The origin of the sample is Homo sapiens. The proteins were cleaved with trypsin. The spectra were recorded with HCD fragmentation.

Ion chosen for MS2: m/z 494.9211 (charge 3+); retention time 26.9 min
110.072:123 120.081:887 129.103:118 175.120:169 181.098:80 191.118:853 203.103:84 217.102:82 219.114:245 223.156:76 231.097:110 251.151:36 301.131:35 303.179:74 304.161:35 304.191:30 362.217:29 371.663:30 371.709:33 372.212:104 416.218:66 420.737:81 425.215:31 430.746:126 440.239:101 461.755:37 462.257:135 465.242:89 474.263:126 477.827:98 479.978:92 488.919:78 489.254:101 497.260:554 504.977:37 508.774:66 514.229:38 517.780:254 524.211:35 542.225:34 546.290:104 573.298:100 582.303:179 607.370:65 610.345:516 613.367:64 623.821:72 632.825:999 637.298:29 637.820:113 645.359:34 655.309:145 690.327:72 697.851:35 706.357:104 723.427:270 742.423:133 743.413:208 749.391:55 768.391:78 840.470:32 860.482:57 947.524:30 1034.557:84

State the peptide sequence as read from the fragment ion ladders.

The precursor has m/z 494.9211 and charge 3+, which gives a neutral mass of 1481.741 Da.

y ladder from the C-terminus, baseline water + proton = 19.018:
y1 175.120: +156.102 = R
y2 303.179: +128.059 = Q
y3 440.239: +137.060 = H
y4 497.260: +57.021 = G
y5 610.345: +113.085 = L/I
y6 723.427: +113.082 = L/I
y7 860.482: +137.055 = H
y8 947.524: +87.042 = S
y9 1034.557: +87.033 = S
From the final y ion to the whole peptide (MH+): 448.19 = unidentified residues

What the steps support is <gap 448.19>SSHLLGHQR; they leave the rest open. Any L could be I.

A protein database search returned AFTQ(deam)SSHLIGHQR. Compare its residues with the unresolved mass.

448.19: AFTQ(deam), 448.196 by calculation
Total: 1481.738 Da calculated, 1481.741 Da from the precursor.

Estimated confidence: confident
Ions assigned:
175.12: y1+
303.18: y2+
440.24: y3+
497.26: y4+
610.35: y5+
723.43: y6+
362.22: y6++
860.48: y7+
430.75: y7++
947.52: y8+
474.26: y8++
1034.56: y9+
517.78: y9++
582.30: y10++
632.83: y11++
706.36: y12++
219.11: b2+
508.77: y9-H2O++
573.30: y10-H2O++
623.82: y11-H2O++
697.85: y12-NH3++
371.66: b7-H2O++
191.12: a2+
488.92: precursor-H2O+++
203.10: TQ(deam)-CO internal
223.16: HL-CO internal
231.10: TQ(deam) internal
251.15: HL internal
425.22: SSHL internal
110.07: Imm-H
120.08: Imm-F
489.25: precursor-H2O+++ isotope